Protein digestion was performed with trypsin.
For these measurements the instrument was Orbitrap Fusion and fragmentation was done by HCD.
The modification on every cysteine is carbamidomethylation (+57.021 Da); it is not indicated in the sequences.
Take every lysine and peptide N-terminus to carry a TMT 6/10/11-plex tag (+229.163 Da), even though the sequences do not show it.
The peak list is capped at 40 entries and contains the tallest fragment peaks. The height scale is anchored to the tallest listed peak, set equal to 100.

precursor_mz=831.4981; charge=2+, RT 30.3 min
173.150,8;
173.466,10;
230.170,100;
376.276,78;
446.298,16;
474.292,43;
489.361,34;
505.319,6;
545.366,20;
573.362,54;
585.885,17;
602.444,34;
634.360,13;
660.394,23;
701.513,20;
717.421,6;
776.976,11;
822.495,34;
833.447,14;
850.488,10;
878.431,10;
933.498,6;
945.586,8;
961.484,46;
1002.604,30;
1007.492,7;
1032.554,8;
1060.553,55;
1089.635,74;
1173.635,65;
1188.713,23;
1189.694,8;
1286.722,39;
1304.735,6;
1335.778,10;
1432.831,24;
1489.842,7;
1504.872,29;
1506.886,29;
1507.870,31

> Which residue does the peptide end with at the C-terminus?
Lysine, i.e. K.

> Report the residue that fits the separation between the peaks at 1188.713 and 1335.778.
The spacing of 147.065 matches phenylalanine (F), whose residue mass is 147.068.

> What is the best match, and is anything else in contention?
PFVSGDEVLIK
Reliability: 0.99

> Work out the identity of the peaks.
ion	m/z
intact tag	230.170
y1	376.276
y8	1089.635
b9	1173.635
b8	1060.553
b3	573.362
b7	961.484
b2	474.292
b10	1286.722
y3	602.444
y2	489.361
precursor-H2O 2+	822.495
y7	1002.604
b4	660.394
y9	1188.713
y4	701.513
a3	545.366
a2	446.298
y10	1335.778
a8	1032.554
y6	945.586
b5	717.421

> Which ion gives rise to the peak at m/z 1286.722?
The peak at m/z 1286.722 is b10: the first 10 residues (PFVSGDEVLI), charge 1+.